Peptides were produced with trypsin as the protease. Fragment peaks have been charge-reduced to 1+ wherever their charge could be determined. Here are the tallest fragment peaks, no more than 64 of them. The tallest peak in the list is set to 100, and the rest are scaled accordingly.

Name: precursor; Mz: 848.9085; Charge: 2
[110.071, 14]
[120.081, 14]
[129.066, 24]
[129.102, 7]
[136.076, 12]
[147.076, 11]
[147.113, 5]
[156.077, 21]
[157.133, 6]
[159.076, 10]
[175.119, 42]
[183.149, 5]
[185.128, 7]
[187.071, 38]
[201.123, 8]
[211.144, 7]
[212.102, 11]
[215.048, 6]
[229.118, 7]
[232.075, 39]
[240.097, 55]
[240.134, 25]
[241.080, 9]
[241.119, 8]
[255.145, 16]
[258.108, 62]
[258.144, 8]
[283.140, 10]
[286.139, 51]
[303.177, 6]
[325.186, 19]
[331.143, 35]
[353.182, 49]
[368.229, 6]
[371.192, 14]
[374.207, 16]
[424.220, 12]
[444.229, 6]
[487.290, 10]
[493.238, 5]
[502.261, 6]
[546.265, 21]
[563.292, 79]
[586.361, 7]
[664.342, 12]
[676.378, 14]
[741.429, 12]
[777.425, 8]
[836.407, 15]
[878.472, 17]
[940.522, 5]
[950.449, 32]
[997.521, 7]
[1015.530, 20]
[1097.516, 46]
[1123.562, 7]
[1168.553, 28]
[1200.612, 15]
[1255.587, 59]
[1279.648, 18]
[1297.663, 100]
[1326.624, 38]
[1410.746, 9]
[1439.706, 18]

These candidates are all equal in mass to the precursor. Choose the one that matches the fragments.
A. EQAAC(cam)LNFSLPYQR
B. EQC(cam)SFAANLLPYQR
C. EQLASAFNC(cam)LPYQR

Final answer: C, EQLASAFNC(cam)LPYQR. The b and y ion matches total 6 for A, 6 for B and 13 for C.

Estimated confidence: 99%
Annotation: y1 (175.119) | y2 (303.177) | y4 (563.292) | y5 (676.378) | y6 (836.407) | y7 (950.449) | y8 (1097.516) | y9 (1168.553) | y10 (1255.587) | y11 (1326.624) | y12 (1439.706) | b2 (258.108) | b3 (371.192) | y4-NH3 (546.265) | b2-H2O (240.097) | b2-NH3 (241.080) | b3-H2O (353.182) | b4-H2O (424.220) | int(LA-CO) (157.133) | int(AS) (159.076) | int(LP-CO) (183.149) | int(LA) (185.128) | int(LP) (211.144) | int(LPY) (374.207) | imm F (120.081) | imm Y (136.076)